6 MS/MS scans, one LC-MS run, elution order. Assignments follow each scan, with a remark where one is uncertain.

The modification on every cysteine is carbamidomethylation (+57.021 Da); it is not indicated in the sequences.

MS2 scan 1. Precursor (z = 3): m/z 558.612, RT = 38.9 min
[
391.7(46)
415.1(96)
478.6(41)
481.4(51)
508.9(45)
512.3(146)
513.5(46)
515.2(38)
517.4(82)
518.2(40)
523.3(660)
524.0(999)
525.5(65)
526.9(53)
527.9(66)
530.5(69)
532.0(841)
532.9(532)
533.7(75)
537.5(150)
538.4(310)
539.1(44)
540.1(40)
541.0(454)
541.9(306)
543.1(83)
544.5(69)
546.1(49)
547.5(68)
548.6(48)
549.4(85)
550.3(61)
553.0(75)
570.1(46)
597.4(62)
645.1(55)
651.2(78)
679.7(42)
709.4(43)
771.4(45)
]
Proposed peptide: unassigned

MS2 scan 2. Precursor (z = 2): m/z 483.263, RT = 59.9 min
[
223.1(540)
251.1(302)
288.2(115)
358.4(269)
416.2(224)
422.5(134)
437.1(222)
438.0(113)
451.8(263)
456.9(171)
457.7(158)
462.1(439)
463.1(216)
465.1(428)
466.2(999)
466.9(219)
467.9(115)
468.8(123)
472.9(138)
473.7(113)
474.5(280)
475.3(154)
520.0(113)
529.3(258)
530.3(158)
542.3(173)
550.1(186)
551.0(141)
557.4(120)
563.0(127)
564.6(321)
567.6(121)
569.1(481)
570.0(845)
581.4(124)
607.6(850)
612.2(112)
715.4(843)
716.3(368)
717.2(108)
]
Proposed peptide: SYWLQLR
Reliability: 60%
Marked peaks:
[
223.1(540) (a(2))
251.1(302) (b(2))
288.2(115) (y(2))
358.4(269) (y(5) 2+)
416.2(224) (y(3))
422.5(134) (?)
437.1(222) (b(3))
438.0(113) (?)
451.8(263) (?)
456.9(171) (?)
457.7(158) (?)
462.1(439) (?)
463.1(216) (?)
465.1(428) (?)
466.2(999) (?)
466.9(219) (?)
467.9(115) (?)
468.8(123) (?)
472.9(138) (?)
473.7(113) (?)
474.5(280) (?)
475.3(154) (?)
520.0(113) (?)
529.3(258) (y(4))
530.3(158) (?)
542.3(173) (?)
550.1(186) (b(4))
551.0(141) (?)
557.4(120) (?)
563.0(127) (?)
564.6(321) (?)
567.6(121) (?)
569.1(481) (?)
570.0(845) (?)
581.4(124) (?)
607.6(850) (?)
612.2(112) (?)
715.4(843) (y(5))
716.3(368) (y(5) 13C)
717.2(108) (?)
]

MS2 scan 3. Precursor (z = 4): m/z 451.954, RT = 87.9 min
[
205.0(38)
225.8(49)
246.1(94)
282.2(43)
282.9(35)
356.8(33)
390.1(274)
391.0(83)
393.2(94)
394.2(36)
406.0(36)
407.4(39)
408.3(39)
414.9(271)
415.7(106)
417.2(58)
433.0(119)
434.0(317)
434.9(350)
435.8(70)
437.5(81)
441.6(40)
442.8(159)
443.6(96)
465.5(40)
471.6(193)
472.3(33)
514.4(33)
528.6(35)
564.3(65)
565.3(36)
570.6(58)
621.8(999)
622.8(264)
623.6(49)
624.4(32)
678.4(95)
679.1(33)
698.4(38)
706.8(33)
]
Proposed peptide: no confident match

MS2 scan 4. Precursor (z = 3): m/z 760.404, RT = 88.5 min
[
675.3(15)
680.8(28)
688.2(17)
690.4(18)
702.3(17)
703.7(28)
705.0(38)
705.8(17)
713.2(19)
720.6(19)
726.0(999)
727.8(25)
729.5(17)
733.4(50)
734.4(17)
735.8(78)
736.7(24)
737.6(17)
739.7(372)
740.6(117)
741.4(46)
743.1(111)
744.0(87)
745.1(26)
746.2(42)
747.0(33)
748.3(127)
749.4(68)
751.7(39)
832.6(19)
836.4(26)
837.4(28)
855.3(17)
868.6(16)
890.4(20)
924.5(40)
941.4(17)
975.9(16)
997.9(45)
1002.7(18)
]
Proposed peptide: unidentified

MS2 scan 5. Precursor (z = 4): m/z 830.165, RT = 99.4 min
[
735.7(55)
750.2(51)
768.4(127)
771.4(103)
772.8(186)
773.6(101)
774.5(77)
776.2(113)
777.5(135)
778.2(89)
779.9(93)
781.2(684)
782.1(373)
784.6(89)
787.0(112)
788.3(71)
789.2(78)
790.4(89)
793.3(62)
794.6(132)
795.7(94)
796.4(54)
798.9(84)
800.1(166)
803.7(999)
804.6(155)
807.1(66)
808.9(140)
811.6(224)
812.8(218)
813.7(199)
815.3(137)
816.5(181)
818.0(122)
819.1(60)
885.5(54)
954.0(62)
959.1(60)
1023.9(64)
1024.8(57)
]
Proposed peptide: not identified

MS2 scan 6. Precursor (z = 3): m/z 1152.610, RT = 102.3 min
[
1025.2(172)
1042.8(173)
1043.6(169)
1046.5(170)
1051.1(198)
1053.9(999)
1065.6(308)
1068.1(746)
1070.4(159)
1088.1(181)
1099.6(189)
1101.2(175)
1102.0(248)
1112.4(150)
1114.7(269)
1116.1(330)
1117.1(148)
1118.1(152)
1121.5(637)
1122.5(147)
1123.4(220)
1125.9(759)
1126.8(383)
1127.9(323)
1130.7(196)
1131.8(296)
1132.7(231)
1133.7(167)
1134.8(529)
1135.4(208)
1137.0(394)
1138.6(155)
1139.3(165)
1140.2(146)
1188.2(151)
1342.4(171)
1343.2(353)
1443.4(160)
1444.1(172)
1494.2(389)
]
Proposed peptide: none found

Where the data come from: Protease: trypsin. The experiment used CID for fragmentation. Expect fragment mass errors of up to 0.5 m/z.